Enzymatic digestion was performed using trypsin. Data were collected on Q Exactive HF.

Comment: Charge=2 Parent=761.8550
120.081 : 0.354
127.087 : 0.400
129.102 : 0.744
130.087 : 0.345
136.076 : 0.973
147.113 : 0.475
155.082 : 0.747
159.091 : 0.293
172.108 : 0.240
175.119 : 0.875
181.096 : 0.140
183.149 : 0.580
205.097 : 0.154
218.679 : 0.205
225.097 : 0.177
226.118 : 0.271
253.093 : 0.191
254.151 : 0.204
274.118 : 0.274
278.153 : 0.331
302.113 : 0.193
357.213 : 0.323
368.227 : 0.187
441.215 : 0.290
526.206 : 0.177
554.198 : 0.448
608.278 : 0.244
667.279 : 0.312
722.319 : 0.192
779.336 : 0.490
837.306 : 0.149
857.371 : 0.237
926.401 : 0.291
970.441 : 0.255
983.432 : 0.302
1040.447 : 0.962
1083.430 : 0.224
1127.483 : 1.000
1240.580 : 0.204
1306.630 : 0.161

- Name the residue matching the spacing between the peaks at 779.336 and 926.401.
  The residue mass of phenylalanine (F) is 147.068, which matches the gap of 147.065.

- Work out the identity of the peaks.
  120.081	immonium F
175.119	y(1)+
226.118	int. AGP
608.278	y(5)+
722.319	y(6)+
779.336	y(7)+
926.401	y(8)+
983.432	y(9)+
1040.447	y(10)+
1127.483	y(11)+
1240.580	y(12)+

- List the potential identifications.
  #1 GAGPLSGGFGNGFNDR (99%)

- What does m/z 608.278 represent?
  Ion y(5)+ is the peak at m/z 608.278: the last 5 residues (GFNDR), charge 1+.